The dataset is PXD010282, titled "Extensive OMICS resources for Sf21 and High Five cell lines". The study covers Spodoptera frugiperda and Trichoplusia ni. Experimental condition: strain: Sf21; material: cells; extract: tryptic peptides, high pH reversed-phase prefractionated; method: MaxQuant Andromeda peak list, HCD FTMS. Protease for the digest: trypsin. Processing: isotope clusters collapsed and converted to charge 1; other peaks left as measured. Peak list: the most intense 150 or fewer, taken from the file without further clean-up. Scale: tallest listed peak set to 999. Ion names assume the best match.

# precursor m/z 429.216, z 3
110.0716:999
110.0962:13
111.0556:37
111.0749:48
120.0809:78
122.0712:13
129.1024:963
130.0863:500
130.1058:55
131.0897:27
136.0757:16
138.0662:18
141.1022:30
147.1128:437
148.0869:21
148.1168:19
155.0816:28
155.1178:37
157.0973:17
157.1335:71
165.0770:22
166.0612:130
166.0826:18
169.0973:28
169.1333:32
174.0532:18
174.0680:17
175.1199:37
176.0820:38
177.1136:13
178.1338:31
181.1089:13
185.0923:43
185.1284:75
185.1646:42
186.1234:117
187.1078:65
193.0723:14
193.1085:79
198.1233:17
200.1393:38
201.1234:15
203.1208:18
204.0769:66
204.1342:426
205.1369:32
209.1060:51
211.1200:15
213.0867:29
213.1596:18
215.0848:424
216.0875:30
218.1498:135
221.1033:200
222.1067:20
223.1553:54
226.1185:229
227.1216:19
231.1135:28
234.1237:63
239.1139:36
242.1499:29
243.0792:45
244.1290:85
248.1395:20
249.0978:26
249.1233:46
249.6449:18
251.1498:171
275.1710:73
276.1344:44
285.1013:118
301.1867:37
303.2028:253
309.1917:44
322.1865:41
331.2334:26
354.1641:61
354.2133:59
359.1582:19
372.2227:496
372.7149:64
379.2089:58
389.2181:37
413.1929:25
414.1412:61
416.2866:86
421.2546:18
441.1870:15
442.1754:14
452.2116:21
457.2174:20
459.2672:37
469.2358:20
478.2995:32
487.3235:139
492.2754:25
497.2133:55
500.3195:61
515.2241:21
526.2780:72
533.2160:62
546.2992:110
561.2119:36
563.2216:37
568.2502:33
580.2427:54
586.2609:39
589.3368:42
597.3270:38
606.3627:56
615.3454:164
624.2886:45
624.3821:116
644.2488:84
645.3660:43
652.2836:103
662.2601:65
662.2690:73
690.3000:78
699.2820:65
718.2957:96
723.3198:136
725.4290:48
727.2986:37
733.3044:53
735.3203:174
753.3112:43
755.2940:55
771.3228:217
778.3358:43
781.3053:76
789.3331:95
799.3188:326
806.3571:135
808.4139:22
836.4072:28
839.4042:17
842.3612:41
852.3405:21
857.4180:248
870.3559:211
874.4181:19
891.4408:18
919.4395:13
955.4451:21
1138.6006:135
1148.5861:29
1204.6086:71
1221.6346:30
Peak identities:
* 147.1128 = y1 +K
* 204.1342 = y2 +G
* 303.2028 = y3 +V
* 416.2866 = y4 +I
* 487.3235 = y5 +A
* 624.3821 = y6 +H
* 725.4290 = y7 +T
* 1138.6006 = y10 +HEF
* 285.1013 = b2 +M[+15.9949]H
* 414.1412 = b3 +E
* 561.2119 = b4 +F
* 662.2601 = b5 +T
* 799.3188 = b6 +H
* 870.3559 = b7 +A
* 129.1024 = y1-H2O
* 130.0863 = y1-NH3
* 186.1234 = y2-H2O
* 187.1078 = y2-NH3
* 354.2133 = y7-H2O^2
* 221.1033 = b2-CH4SO
* 497.2133 = b4-CH4SO
* 644.2488 = b5-H2O
* 735.3203 = b6-CH4SO
* 781.3053 = b6-H2O
* 806.3571 = b7-CH4SO
* 852.3405 = b7-H2O
* 919.4395 = b8-CH4SO
* 533.2160 = a4
* 771.3228 = a6
* 842.3612 = a7
* 322.1865 = int. HAI
* 421.2546 = int. HAIV
* 457.2174 = int. FTHA
* 515.2241 = int. HEFT
* 110.0716 = Imm-H
* 120.0809 = Imm-F
* 111.0749 = Imm-H+i
* 130.1058 = y1-H2O+i
* 131.0897 = y1-NH3+i
* 148.1168 = y1+i
* 205.1369 = y2+i
* 222.1067 = b2-CH4SO+i
Proposed sequence: M[+15.9949]HEFTHAIVGK
Probability: 99%
Mods: oxidation on M1
Cleavages seen: 10 of 10
Protein match: N(G),N(G)-dimethylarginine dimethylaminohydrolase 1 (LOC118264146, A0A2H1WSA6)
Position in protein: 5-15
Taxon: Spodoptera frugiperda
Neutral mass: 1284.626 Da
Order taken from the database: none